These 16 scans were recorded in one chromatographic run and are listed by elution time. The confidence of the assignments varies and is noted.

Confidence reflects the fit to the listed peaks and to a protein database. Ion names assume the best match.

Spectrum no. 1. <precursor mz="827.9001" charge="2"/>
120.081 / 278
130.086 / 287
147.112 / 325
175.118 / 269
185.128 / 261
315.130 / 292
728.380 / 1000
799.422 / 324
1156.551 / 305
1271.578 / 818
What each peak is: y1 at 175.118; b2 at 185.128; int. AQD at 315.130; y6 at 728.380; y7 at 799.422; y11 at 1156.551; y12 at 1271.578
ID: IAAQDAGNDAPAAQWR [90%]
Elemental formula: C70H107N23O24
Calculated monoisotopic mass: 1653.7859 Da
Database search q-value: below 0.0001
Neutral mass: 1653.786 Da

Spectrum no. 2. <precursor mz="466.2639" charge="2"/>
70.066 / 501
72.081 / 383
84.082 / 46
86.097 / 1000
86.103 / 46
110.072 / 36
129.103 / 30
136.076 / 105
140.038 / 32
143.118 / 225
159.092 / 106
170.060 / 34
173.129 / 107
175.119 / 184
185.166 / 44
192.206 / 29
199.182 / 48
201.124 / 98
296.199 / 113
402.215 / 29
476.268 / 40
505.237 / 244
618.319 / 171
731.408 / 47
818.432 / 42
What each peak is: immonium L/I at 86.097; a2 at 173.129; y1 at 175.119; b2 at 201.124; b3-H2O at 296.199; y5 at 505.237; y6 at 618.319; y7 at 731.408; y8 at 818.432
ID: LSLLSGGER [99%]
Elemental formula: C39H70N12O14
Calculated monoisotopic mass: 930.5134 Da
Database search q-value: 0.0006
Neutral mass: 930.513 Da

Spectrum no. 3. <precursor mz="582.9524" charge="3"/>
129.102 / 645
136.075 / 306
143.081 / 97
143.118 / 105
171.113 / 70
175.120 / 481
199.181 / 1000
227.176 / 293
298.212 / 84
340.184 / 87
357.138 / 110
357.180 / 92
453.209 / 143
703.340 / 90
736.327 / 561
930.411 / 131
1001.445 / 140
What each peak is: immonium Y at 136.075; int. AA at 143.081; int. AV-CO at 143.118; int. AV at 171.113; y1 at 175.120; a2 at 199.181; b2 at 227.176; b3 at 298.212; int. AAVD at 357.180; y3 at 453.209; y6 at 736.327; y8 at 930.411; y9 at 1001.445
ID: IIAAVDYAGHPADYDR [90%]
Elemental formula: C78H115N21O25
Calculated monoisotopic mass: 1745.8373 Da
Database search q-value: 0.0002
Neutral mass: 1745.835 Da

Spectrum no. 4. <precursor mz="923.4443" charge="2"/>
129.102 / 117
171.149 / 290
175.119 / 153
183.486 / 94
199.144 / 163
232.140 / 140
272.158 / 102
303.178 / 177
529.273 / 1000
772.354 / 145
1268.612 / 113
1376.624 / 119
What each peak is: y1 at 175.119; b3 at 272.158; y2 at 303.178; y4 at 529.273; y6 at 772.354
ID: TLGIEYM(ox)HIQDPEQR [90%]
Elemental formula: C79H124N22O27S
Calculated monoisotopic mass: 1844.8727 Da
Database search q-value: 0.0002
Neutral mass: 1844.874 Da

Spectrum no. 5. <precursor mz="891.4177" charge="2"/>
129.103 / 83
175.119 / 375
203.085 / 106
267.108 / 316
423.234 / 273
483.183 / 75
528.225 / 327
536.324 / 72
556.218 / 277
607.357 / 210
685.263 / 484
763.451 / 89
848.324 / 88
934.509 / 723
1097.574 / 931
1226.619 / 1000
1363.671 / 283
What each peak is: y1 at 175.119; b2 at 203.085; int. EH at 267.108; y3 at 423.234; int. SEHE at 483.183; a5 at 528.225; y4 at 536.324; b5 at 556.218; y5 at 607.357; b6 at 685.263; y7 at 763.451; b7 at 848.324; y9 at 934.509; y10 at 1097.574; y11 at 1226.619; y12 at 1363.671
ID: MASEHEYGNGVAIFTR [99%]
Elemental formula: C77H116N22O25S
Calculated monoisotopic mass: 1780.8203 Da
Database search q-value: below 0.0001
Neutral mass: 1780.821 Da

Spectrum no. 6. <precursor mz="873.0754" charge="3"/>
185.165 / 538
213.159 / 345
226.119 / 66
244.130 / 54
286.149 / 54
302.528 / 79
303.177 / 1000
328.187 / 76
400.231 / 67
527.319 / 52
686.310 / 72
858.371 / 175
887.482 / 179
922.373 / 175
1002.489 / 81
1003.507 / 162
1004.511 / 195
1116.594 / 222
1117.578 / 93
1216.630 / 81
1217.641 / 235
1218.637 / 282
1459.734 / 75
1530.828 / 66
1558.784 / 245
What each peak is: a2 at 185.165; b2 at 213.159; y2-NH3 at 286.149; y2 at 303.177; b3 at 328.187; y13++ at 686.310; y8-CH4SO at 858.371; y8 at 922.373; b14 at 1459.734; b15 at 1558.784
ID: LVDELSDRGFNVGGVHGDM(ox)GQDQR [90%]
Elemental formula: C107H169N35O40S
Calculated monoisotopic mass: 2616.1987 Da
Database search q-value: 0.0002
Neutral mass: 2616.204 Da

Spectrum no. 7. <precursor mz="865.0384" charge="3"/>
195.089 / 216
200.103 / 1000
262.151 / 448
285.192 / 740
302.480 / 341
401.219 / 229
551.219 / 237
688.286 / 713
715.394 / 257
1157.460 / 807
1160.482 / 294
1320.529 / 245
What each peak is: b3 at 200.103; y2 at 262.151; y4 at 551.219; y5 at 688.286; y10 at 1157.460; b11 at 1160.482; y11 at 1320.529
ID: AAGIDFFDHADIYGGSMHHC(cam)ESR [90%]
Elemental formula: C111H157N33O36S2
Calculated monoisotopic mass: 2592.0910 Da
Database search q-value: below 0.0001
Neutral mass: 2592.093 Da

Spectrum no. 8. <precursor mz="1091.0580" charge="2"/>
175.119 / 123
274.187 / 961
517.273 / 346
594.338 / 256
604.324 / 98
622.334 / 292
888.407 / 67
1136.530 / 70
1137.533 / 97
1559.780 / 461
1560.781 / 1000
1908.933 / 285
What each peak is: y1 at 175.119; y2 at 274.187; y5 at 517.273; a7 at 594.338; b7-H2O at 604.324; b7 at 622.334; y9 at 888.407; y11 at 1136.530; y11 isotope at 1137.533; y15 at 1559.780
ID: VGAGLSHPNVLTFGQADGADVR [90%]
Elemental formula: C94H149N29O31
Calculated monoisotopic mass: 2180.0974 Da
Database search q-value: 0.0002
Neutral mass: 2180.101 Da

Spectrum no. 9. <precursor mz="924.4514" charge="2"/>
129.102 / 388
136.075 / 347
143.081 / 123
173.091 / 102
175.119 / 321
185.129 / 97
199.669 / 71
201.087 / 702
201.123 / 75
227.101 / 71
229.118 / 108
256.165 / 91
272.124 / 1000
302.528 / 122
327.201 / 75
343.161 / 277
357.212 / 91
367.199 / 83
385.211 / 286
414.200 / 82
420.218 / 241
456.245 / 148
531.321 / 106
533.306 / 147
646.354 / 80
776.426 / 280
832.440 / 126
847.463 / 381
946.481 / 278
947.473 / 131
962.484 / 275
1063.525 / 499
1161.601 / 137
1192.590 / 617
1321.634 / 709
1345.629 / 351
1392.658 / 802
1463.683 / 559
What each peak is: int. AA at 143.081; a2 at 173.091; y1 at 175.119; int. AL at 185.129; b2 at 201.087; int. LS at 201.123; int. ALA at 256.165; b3 at 272.124; int. ALAA at 327.201; a4 at 357.212; b4-H2O at 367.199; b4 at 385.211; y4 at 420.218; b5 at 456.245; y5 at 533.306; y8 at 776.426; y9 at 847.463; y10 at 962.484; y11 at 1063.525; y12 at 1192.590; y13 at 1321.634; y14 at 1392.658; y15 at 1463.683
ID: AEALAAEETDAGSVLSSAR [99%]
Elemental formula: C75H126N22O32
Calculated monoisotopic mass: 1846.8908 Da
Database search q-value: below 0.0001
Neutral mass: 1846.888 Da
Likely also present: VEVRPASQFSEDYTSKNWDVSGLR/3 at m/z 924.12, with b2 at 229.118; y5 at 531.321; y6 at 646.354; y10 at 1161.601; b12 at 1345.629

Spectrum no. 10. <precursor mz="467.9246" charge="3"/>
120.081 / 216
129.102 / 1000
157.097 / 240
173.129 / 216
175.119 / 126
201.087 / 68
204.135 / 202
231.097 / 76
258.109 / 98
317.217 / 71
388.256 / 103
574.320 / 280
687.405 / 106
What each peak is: a2 at 129.102; b2 at 157.097; int. EA at 201.087; y2 at 204.135; int. TE at 231.097; int. EGA at 258.109; y3 at 317.217; y4 at 388.256; y6 at 574.320; y7 at 687.405
ID: GVSLTEGALGEAIGK [90%]
Elemental formula: C60H104N16O22
Calculated monoisotopic mass: 1400.7511 Da
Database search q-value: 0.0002
Neutral mass: 1400.752 Da

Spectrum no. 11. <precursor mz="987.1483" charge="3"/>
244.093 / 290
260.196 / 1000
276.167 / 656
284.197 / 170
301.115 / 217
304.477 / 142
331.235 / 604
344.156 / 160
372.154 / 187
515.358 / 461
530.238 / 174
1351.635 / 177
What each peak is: b3 at 244.093; y2 at 260.196; b4 at 301.115; y3 at 331.235; a5 at 344.156; b5 at 372.154; y5 at 515.358
ID: GADGAWGLATEDEGRRPQTTMEDLAALK [60%]; or other [40%]
Neutral mass: 2958.423 Da

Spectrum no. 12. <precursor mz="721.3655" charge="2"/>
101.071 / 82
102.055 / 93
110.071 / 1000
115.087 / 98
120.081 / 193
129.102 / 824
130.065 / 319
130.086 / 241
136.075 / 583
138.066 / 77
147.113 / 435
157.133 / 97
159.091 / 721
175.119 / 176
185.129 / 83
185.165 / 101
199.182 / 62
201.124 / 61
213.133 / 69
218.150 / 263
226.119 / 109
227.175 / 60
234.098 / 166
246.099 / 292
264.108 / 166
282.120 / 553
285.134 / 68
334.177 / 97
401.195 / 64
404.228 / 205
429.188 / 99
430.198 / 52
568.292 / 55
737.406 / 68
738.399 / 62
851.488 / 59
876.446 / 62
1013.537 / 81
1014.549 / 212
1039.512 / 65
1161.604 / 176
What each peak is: immonium H at 110.071; immonium F at 120.081; y1-H2O at 129.102; y1-NH3 at 130.086; immonium Y at 136.075; y1 at 147.113; immonium W at 159.091; y2-NH3 at 201.124; y2 at 218.150; b3-H2O at 264.108; b3 at 282.120; int. HF at 285.134; int. YLG at 334.177; a4 at 401.195; y3 at 404.228; b4 at 429.188; y8 at 1013.537
ID: GSHFYLGLYWAK [99%]
Elemental formula: C72H96N16O16
Calculated monoisotopic mass: 1440.7190 Da
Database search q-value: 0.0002
Neutral mass: 1440.716 Da

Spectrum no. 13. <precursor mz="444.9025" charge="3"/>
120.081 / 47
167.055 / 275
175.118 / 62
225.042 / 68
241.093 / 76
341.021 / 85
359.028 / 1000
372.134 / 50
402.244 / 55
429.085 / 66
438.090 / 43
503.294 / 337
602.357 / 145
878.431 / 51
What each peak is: y1 at 175.118; b3-H2O at 241.093; b4-H2O at 372.134; y3 at 402.244; y4 at 503.294; y5 at 602.357
ID: NGSMLDIVTQVR [90%]
Elemental formula: C55H97N17O19S
Calculated monoisotopic mass: 1331.6867 Da
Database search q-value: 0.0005
Neutral mass: 1331.686 Da

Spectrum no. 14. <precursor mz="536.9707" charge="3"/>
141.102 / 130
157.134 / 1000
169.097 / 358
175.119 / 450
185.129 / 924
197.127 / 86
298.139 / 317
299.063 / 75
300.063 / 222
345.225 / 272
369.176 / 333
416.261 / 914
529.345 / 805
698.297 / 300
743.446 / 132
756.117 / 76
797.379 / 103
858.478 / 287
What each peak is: int. PA-CO at 141.102; a2 at 157.134; int. PA at 169.097; y1 at 175.119; b2 at 185.129; int. VP at 197.127; int. PAE at 298.139; y3 at 345.225; int. PAEA at 369.176; y4 at 416.261; y5 at 529.345; y7 at 743.446; y8 at 858.478
ID: AIVPAEAVDDVIAAVR [90%]
Elemental formula: C71H121N19O23
Calculated monoisotopic mass: 1607.8883 Da
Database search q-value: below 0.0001
Neutral mass: 1607.890 Da

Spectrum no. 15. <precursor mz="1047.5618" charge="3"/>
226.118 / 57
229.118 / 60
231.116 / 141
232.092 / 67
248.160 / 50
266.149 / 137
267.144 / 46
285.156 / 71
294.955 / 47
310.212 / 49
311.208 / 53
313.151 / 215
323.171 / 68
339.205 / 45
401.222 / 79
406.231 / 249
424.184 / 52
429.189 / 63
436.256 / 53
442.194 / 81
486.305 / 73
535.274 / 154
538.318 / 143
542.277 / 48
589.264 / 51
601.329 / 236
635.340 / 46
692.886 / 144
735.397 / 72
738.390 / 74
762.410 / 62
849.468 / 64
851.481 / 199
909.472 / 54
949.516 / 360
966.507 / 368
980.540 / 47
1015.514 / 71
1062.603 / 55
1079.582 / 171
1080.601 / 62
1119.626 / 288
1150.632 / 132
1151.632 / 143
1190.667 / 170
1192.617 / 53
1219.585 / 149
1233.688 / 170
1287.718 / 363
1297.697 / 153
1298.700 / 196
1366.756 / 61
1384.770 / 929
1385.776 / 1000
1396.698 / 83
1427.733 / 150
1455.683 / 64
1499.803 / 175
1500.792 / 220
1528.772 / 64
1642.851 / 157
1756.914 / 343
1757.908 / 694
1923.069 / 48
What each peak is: int. PAG at 226.118; int. VE at 229.118; b3 at 232.092; y2 at 248.160; int. PPA at 266.149; int. PVL at 310.212; b4-H2O at 313.151; int. PPAG at 323.171; int. PAGI at 339.205; y4 at 406.231; int. GFSH at 429.189; int. PPAGI at 436.256; b5-H2O at 442.194; y5 at 535.274; b6-H2O at 589.264; y14++ at 692.886; y7 at 735.397; y9 at 949.516; y10 at 1062.603; y11 at 1119.626; y12 at 1190.667; b12 at 1219.585; y13 at 1287.718; y14-H2O at 1366.756; y14 at 1384.770; y14 isotope at 1385.776; y15 at 1499.803; a15 at 1500.792; b15 at 1528.772; b17 at 1756.914; b17 isotope at 1757.908
ID: GSSVEFALGFSHPVLIDPPAGITLTVEGTTK [90%]
Elemental formula: C143H226N34O45
Calculated monoisotopic mass: 3139.6441 Da
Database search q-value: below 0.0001
Neutral mass: 3139.664 Da

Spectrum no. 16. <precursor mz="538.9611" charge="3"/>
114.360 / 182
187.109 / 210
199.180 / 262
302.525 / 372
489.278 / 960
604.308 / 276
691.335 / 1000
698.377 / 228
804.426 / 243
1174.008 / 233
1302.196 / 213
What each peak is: a2 at 199.180; y5 at 489.278; y6 at 604.308; y7 at 691.335; b6 at 698.377; y8 at 804.426
ID: LLDVQELLSDSGLGR [90%]
Elemental formula: C69H119N19O25
Calculated monoisotopic mass: 1613.8625 Da
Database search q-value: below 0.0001
Neutral mass: 1613.861 Da

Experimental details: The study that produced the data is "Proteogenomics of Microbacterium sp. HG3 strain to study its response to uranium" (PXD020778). Organism: Microbacterium sp. Sample details: strain: HG3. The peptides result from digestion with trypsin. MS used: Q Exactive HF.